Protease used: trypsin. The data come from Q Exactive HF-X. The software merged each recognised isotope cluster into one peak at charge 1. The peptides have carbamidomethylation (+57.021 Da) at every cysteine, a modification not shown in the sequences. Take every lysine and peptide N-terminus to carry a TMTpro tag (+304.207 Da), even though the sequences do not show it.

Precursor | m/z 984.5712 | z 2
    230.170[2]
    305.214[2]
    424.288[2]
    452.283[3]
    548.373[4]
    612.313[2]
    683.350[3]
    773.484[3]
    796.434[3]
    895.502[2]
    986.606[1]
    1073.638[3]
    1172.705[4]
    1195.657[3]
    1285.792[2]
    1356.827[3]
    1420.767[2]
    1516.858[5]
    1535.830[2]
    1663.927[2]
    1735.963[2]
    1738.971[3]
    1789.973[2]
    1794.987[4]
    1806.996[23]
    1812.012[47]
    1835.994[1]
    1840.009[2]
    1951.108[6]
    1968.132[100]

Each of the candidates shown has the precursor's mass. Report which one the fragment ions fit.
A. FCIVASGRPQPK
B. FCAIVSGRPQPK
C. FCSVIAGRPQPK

The answer is B. Matching the b and y ions to the spectrum gives 11 for A, 15 for B and 9 for C.

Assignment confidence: near certain
Peak identities: 548.37 [y2], 773.48 [y4], 986.61 [y6], 1073.64 [y7], 1172.71 [y8], 1285.79 [y9], 1356.83 [y10], 1516.86 [y11], 452.28 [b1], 612.31 [b2], 683.35 [b3], 796.43 [b4], 895.50 [b5], 1195.66 [b8], 1420.77 [b10], 424.29 [a1], 1968.13 [precursor], 305.21 [whole tag]